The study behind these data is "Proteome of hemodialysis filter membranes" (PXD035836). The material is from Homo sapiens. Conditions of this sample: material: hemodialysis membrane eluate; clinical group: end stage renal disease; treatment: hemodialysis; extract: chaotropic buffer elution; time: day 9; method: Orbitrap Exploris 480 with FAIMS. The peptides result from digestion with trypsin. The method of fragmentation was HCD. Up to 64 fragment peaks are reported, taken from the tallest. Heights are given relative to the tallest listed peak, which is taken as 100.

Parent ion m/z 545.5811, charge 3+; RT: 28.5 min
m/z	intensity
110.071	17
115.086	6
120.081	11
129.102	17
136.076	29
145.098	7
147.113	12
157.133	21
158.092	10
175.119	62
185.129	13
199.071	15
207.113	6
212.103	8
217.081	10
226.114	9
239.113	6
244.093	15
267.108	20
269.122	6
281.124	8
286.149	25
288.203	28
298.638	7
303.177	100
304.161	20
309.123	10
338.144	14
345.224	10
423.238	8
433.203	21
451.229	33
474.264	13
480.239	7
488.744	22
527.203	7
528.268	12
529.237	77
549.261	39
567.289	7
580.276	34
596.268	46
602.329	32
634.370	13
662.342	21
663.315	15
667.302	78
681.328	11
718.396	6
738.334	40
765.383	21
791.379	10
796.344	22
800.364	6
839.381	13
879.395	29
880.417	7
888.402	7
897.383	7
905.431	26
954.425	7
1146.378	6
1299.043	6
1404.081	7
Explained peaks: 175.119 y1; 304.161 y2; 433.203 y3; 596.268 y4; 298.638 y4²⁺; 667.302 y5; 738.334 y6; 839.381 y7; 954.425 y8; 267.108 b2; 338.144 b3; 451.229 b4; 226.114 b4²⁺; 580.276 b5; 681.328 b6; 796.344 b7; 897.383 b8; 158.092 y1-NH3; 286.149 y2-H2O; 663.315 b6-H2O; 879.395 b8-H2O; 239.113 a2; 157.133 internal AI-CO; 185.129 internal AI; 199.071 internal TD-H2O; 217.081 internal TD; 110.071 immonium H; 136.076 immonium Y
Leading candidate: HEAIETDTAAYEER - 0.99
Modifications: none
Elemental formula: C68H103N19O28
Theoretical neutral mass: 1633.7220 Da
Explained intensity: 51%
Protein match: Spectrin beta chain, erythrocytic (SPTB, P11277)
Protein's organism: Homo sapiens